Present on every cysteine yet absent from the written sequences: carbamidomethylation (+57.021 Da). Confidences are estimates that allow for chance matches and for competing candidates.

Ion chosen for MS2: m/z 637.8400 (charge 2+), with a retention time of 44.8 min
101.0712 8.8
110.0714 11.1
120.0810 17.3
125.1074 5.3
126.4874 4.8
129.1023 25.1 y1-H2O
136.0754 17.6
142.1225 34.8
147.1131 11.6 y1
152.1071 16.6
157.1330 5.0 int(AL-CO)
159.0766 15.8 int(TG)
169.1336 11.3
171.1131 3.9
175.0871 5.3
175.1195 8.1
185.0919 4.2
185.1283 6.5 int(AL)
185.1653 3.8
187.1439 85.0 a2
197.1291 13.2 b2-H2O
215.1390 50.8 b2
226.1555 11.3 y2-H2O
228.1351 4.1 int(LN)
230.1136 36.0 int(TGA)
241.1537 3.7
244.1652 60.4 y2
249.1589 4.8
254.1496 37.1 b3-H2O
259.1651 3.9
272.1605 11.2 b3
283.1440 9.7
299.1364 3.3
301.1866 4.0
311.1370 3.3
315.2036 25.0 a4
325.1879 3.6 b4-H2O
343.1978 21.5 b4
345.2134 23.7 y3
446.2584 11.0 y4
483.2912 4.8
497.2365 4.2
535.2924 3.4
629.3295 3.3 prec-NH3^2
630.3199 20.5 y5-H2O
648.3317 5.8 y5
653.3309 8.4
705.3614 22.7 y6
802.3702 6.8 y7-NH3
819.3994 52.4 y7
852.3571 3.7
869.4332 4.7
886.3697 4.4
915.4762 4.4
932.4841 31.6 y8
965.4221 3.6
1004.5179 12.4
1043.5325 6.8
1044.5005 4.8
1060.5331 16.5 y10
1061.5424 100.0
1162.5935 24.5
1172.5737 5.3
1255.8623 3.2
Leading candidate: LTGALNGW[Oxidation]TTPK
ID confidence: 0.90
Other contenders: none
Calculated monoisotopic mass: 1273.6667 Da | Mass error: -0.9 ppm | Explained intensity: 62% | Cleavages seen: 10 of 11 | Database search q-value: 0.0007 | Protein match: Aconitate hydratase, mitochondrial (SMACR_03518, A0A8S9A201) | Position in protein: 238-249 | Measured neutral mass: 1273.665 Da

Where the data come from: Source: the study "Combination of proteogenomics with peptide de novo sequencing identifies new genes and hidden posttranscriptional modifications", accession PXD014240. Organism(s): Sordaria macrospora. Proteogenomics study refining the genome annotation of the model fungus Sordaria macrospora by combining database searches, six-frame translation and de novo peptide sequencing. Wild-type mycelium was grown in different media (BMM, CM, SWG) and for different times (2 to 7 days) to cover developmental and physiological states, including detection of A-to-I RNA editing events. Conditions of this sample: strain: R19027 (wild type); genotype: wild type; genome: PRJNA391581; material: mycelium; time: 7 days; medium: BMM liquid medium; method: trypsin digestion, pH 8. Digestion was done with trypsin.